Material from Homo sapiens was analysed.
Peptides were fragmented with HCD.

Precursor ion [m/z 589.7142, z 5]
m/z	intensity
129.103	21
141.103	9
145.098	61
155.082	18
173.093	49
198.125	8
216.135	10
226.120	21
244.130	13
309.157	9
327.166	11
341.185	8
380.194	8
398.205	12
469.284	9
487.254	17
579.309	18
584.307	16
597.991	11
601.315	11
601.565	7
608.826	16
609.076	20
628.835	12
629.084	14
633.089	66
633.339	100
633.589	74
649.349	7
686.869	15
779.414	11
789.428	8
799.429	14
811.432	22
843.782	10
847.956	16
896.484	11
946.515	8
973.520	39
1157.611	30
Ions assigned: {"946.515": "y8", "1157.611": "y10", "579.309": "y10²⁺", "686.869": "y12²⁺", "799.429": "y14²⁺", "847.956": "y15²⁺", "896.484": "y16²⁺", "597.991": "y16³⁺", "973.520": "y18²⁺", "649.349": "y18³⁺", "811.432": "y23³⁺", "843.782": "y24³⁺", "173.093": "b2", "244.130": "b3", "129.103": "y1-H2O", "155.082": "b2-H2O", "226.120": "b3-H2O", "327.166": "b4-H2O", "398.205": "b5-H2O", "145.098": "a2", "216.135": "a3", "341.185": "int. ATAP", "487.254": "int. PSSSK", "584.307": "int. PPSSSK"}
Possible identities:
#1 TAATAPPSSSKPGPPPQSKPNSSFRPPQK, probable, 90%
Modified residues: none | Matched intensity: 55% | Backbone bonds with an ion: 11 of 28 | Protein's organism: Homo sapiens | Neutral mass: 2943.535 Da | Stretches of unproven order: T1-A2, T4-A5, P7-K11, P12-G13, P16-Q17, S18-K19, P20-N21, S22-K29